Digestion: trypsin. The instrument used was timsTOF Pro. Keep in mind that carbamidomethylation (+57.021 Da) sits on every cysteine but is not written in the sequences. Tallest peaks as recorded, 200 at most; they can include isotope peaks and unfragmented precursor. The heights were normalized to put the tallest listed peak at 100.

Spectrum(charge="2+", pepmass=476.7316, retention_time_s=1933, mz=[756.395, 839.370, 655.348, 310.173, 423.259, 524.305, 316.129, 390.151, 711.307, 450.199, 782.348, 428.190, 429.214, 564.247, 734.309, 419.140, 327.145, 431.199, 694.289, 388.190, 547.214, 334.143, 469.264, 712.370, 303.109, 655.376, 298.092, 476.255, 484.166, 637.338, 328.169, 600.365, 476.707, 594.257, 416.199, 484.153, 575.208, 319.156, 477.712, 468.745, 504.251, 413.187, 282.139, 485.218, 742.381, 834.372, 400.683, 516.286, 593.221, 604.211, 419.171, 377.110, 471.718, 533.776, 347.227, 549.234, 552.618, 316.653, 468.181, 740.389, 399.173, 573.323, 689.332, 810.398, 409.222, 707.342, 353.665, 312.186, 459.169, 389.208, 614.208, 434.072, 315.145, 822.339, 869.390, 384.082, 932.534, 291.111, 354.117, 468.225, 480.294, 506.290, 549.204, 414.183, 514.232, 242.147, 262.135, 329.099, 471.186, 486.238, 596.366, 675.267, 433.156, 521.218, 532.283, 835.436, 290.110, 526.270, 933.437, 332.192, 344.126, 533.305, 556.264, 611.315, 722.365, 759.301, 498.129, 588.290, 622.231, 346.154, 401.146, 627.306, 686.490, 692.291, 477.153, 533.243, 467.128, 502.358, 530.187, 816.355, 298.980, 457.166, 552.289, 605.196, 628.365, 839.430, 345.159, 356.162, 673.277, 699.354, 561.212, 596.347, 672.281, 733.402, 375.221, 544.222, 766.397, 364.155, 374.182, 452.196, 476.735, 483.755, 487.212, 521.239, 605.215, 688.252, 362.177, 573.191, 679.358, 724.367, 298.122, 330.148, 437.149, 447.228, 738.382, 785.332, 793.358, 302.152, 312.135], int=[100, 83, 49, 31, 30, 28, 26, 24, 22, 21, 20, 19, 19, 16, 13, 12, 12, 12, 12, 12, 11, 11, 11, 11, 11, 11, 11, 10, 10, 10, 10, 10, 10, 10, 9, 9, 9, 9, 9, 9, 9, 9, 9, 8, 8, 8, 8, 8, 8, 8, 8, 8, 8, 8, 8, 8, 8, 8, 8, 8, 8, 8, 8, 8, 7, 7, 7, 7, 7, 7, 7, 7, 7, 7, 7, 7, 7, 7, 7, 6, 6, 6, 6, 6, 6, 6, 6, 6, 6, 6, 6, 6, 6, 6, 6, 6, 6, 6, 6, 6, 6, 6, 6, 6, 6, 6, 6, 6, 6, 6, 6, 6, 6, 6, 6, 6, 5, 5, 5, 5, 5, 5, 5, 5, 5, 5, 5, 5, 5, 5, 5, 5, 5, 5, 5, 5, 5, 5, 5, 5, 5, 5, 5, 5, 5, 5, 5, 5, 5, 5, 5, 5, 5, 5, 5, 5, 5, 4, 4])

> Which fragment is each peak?
m/z 242.147: b3
m/z 262.135: y2
m/z 319.156: y3
m/z 356.162: y6^2
m/z 389.208: b4
m/z 450.199: y4
m/z 468.225: precursor-NH3^2
m/z 486.238: b5-NH3
m/z 547.214: y5-NH3
m/z 564.247: y5
m/z 694.289: y6-NH3
m/z 711.307: y6
m/z 782.348: y7
m/z 822.339: y8-NH3
m/z 839.370: y8

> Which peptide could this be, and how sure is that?
1) IGAFNMGDK	0.99

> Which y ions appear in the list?
y2, y3, y4, y5, y6, y7 and y8.

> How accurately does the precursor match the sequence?
Using the theoretical m/z of 476.7315, one obtains an error of +0.3 ppm.